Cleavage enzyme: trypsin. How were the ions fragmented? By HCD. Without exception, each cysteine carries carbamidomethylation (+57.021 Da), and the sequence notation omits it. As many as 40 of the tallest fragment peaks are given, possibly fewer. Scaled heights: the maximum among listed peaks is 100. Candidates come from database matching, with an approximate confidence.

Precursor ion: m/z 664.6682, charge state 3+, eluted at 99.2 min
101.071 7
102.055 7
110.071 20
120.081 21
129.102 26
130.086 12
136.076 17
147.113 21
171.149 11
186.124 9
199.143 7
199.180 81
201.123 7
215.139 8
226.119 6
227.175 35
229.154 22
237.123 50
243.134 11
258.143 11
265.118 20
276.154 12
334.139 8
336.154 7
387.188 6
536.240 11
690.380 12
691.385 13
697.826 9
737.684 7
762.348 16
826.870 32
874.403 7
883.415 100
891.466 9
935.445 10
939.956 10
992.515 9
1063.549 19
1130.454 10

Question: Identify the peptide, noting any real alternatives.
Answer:
  LIIEETRSN(deam)GQTIMEEK (95%)

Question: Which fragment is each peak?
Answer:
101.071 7 immonium Q
102.055 7 immonium E
110.071 20 n/a
120.081 21 n/a
129.102 26 y1-H2O
130.086 12 y1-NH3
136.076 17 n/a
147.113 21 y1
171.149 11 n/a
186.124 9 n/a
199.143 7 n/a
199.180 81 a2
201.123 7 n/a
215.139 8 TI internal
226.119 6 n/a
227.175 35 b2
229.154 22 n/a
237.123 50 n/a
243.134 11 IE internal
258.143 11 y2-H2O
265.118 20 n/a
276.154 12 y2
334.139 8 n/a
336.154 7 n/a
387.188 6 y3-H2O
536.240 11 y4
690.380 12 n/a
691.385 13 n/a
697.826 9 y12²⁺
737.684 7 n/a
762.348 16 y13²⁺
826.870 32 y14²⁺
874.403 7 y15-H2O²⁺
883.415 100 y15²⁺
891.466 9 n/a
935.445 10 y8
939.956 10 y16²⁺
992.515 9 n/a
1063.549 19 n/a
1130.454 10 n/a

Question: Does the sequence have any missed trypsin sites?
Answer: Number missed: 1, directly after R7.

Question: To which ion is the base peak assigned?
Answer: m/z 883.415 is assigned as y15²⁺, that is, the last 15 residues (IEETRSNGQTIMEEK), charge 2+.

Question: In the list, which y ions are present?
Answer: y1, y2, y4, y8, y12, y13, y14, y15 and y16.

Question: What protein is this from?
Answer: Rho guanine nucleotide exchange factor 6 (ARHGEF6, Q15052), residues 696 to 712.